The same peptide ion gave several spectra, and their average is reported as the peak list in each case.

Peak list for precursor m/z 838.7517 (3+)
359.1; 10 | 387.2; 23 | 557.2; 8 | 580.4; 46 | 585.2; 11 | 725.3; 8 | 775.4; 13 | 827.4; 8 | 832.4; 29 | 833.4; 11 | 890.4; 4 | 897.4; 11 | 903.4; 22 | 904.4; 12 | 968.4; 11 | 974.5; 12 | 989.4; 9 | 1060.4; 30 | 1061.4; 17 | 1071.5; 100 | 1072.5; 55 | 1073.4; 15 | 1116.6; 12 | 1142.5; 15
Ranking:
#1 FASVPC(cam)GGGGVAVAAAAPAAGGAASAAEAK | highly likely
Modified residues: carbamidomethylation on C6
Formula: C107H172N32O36S
Calculated monoisotopic mass: 2513.2333 Da
Intensity explained: 78%
Bonds covered: 10 of 29
Residues whose order the peaks leave open: F1-G10, G22-K30
Marked peaks: 1071.5 y13+ | 1072.5 y13+ isotope | 580.4 b13++ | 1060.4 b12+ | 832.4 y10+ | 387.2 b4-H2O+ | 903.4 y11+ | 1061.4 b12+ isotope | 1142.5 y14+ | 775.4 y9+ | 974.5 y12+ | 904.4 y11+ isotope | 989.4 b11+ | 890.4 b10+

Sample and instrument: Source species: Zea mays. Fragmented using HCD. MS2 resolution: low (0.5 m/z tolerance).